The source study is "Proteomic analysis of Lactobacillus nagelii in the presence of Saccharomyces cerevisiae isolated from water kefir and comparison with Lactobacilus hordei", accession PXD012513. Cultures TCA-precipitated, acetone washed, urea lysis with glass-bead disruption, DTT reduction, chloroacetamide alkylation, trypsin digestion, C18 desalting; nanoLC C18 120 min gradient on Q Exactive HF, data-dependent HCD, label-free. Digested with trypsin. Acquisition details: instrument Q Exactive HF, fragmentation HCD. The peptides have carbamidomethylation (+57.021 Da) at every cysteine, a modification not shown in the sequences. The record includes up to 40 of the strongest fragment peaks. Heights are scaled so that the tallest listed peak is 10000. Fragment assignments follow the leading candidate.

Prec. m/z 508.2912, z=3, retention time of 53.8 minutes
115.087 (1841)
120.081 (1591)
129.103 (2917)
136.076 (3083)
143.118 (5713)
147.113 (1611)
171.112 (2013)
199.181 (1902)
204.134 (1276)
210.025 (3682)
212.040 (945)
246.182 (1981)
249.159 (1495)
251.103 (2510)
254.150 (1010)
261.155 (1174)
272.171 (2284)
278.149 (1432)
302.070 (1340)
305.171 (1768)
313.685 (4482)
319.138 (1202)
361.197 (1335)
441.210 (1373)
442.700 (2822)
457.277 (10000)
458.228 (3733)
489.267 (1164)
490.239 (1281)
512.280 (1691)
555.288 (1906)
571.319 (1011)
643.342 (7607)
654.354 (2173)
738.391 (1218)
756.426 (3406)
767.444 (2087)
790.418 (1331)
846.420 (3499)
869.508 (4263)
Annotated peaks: y1 +K at 147.113; y2 +G at 204.134; y5 +PGV at 457.277; y7 +GE at 643.342; y8 +L at 756.426; y9 +L at 869.508; b5 at 555.288; b5(2+) at 278.149; b6 +V at 654.354; b7 +L at 767.444; y1-H2O at 129.103; b4-NH3 at 441.210; int(LG-CO) at 143.118; int(LG) at 171.112; int(PGV) at 254.150
Assignment: TKNNPVLLGEPGVGK
Assignment confidence: 50%
Competing matches: TKNNPVLIGEPGVGK (50%)
I/L variants: identical fragment masses.
Precursor neutral mass: 1521.852 Da